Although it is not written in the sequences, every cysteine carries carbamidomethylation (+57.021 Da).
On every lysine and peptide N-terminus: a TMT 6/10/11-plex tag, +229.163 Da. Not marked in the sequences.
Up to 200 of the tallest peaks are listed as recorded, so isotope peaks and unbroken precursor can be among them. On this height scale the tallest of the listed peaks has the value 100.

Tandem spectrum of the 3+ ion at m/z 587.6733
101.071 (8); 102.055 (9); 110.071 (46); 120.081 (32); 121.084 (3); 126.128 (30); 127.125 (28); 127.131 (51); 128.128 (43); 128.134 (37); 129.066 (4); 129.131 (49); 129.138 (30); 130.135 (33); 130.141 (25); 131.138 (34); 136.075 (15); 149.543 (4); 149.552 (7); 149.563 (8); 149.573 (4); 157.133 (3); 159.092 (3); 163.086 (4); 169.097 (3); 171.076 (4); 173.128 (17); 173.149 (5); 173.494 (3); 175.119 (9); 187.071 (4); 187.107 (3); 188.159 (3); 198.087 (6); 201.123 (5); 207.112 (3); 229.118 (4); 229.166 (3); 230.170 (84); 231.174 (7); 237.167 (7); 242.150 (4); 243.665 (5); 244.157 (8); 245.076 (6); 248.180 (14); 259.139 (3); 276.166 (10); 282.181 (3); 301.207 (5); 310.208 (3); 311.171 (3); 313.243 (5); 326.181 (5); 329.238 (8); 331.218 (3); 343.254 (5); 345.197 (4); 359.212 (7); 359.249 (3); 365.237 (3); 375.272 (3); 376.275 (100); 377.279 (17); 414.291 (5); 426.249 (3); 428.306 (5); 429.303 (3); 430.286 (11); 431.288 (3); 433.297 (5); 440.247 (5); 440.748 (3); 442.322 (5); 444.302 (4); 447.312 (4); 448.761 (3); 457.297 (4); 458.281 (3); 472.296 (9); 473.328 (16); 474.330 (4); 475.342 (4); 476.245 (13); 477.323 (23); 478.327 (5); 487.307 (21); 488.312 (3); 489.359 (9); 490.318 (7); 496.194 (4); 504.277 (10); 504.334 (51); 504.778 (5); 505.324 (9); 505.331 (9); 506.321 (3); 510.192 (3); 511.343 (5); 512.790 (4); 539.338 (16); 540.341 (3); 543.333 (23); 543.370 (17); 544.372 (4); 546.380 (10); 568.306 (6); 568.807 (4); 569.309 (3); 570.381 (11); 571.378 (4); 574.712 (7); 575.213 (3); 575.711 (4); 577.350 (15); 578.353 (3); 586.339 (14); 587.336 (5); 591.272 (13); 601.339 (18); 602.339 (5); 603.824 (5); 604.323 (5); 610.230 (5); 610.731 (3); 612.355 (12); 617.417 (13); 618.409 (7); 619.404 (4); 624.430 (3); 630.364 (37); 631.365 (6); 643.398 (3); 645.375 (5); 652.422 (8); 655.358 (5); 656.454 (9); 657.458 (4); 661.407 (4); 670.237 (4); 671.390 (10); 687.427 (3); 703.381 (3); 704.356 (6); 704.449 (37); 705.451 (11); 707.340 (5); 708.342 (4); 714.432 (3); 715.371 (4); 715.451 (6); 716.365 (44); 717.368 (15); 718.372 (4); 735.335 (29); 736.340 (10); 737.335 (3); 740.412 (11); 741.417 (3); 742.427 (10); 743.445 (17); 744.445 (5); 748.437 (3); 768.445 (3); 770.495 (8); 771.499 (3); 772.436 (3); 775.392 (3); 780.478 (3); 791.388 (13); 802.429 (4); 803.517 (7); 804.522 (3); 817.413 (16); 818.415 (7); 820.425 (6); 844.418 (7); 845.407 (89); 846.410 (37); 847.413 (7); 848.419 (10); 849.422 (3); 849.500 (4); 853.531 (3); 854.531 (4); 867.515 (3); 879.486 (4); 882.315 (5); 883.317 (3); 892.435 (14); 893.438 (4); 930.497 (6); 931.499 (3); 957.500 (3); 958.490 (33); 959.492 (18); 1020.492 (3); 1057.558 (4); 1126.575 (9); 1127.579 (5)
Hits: {"Q(deam)LEDELVSLQK": "99%"}
Elemental formula: C72[13C]8H135N15[15N]2O26
Calculated mass: 1759.9973 Da
Matched intensity: 51%
Bonds covered: 10 of 10
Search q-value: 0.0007
Ion assignments: 376.28 y1 | 504.33 y2 | 617.42 y3 | 704.45 y4 | 803.52 y5 | 359.21 b1 | 472.30 b2 | 601.34 b3 | 716.37 b4 | 845.41 b5 | 958.49 b6 | 1057.56 b7 | 359.25 y1-NH3 | 487.31 y2-NH3 | 244.16 y2-NH3^2 | 687.43 y4-NH3 | 1126.58 b8-H2O | 331.22 a1 | 444.30 a2 | 817.41 a5 | 930.50 a6 | 101.07 imm Q | 102.06 imm E | 230.17 tag ion | 126.13 reporter | 127.13 reporter | 127.13 reporter | 128.13 reporter | 128.13 reporter | 129.13 reporter | 129.14 reporter | 130.14 reporter | 130.14 reporter | 131.14 reporter | 231.17 tag ion iso1 | 377.28 y1 iso1 | 488.31 y2-NH3 iso1 | 602.34 b3 iso1 | 705.45 y4 iso1 | 717.37 b4 iso1 | 718.37 b4 iso2 | 804.52 y5 iso1 | 818.42 a5 iso1 | 846.41 b5 iso1 | 847.41 b5 iso2 | 931.50 a6 iso1 | 959.49 b6 iso1 | 1127.58 b8-H2O iso1

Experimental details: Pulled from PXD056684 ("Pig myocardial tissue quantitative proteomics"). The biological material was derived from Sus scrofa domesticus. Conditions of this sample: strain: Large White; material: myocardial tissue. The protein sample was treated with trypsin for digestion. Spectra from Orbitrap Fusion, fragmentation method HCD.